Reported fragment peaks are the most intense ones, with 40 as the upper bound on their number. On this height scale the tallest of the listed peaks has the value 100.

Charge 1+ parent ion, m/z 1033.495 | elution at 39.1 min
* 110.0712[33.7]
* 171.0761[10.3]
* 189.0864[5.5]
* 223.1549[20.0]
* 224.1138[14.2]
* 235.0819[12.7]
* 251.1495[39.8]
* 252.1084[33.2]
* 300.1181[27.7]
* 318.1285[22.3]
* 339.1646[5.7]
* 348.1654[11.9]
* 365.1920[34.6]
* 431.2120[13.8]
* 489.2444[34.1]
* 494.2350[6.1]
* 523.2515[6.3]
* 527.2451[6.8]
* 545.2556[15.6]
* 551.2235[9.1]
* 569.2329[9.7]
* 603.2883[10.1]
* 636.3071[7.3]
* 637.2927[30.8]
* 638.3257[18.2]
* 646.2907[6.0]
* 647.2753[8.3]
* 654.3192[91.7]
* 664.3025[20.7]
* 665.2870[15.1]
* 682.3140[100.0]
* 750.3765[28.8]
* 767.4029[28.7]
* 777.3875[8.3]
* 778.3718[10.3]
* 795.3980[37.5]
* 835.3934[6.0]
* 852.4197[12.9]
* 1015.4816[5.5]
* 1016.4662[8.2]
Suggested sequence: STELNHLGY 99%
Molecular formula: C45H68N12O16
Matched intensity: 77%
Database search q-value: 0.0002
Organism: Homo sapiens
Neutral mass: 1032.488 Da
Order not fixed by the main ion series: S1-T2
Matched peaks:
imm(H) 110.07
b2 189.09
HL-CO internal 223.15
NH-CO internal 224.11
HL internal 251.15
NH internal 252.11
b3 318.13
LNH internal 365.19
b4 431.21
y4 489.24
ELNH internal 494.24
b5-H2O 527.25
b5 545.26
y5 603.29
a6 654.32
b6-H2O 664.30
b6-NH3 665.29
b6 682.31
a7 767.40
b7-H2O 777.39
b7-NH3 778.37
b7 795.40
b8-NH3 835.39
b8 852.42
precursor-H2O 1015.48
precursor-NH3 1016.47

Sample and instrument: Source species: Homo sapiens. Sample conditions: strain: C8166; material: T cell line cells; treatment: uninfected; extract: HLA class I-bound peptides (W6/32 immunoprecipitation). No protease digestion was performed before the peptides were measured. Tandem mass spectra were obtained on Orbitrap Fusion Lumos.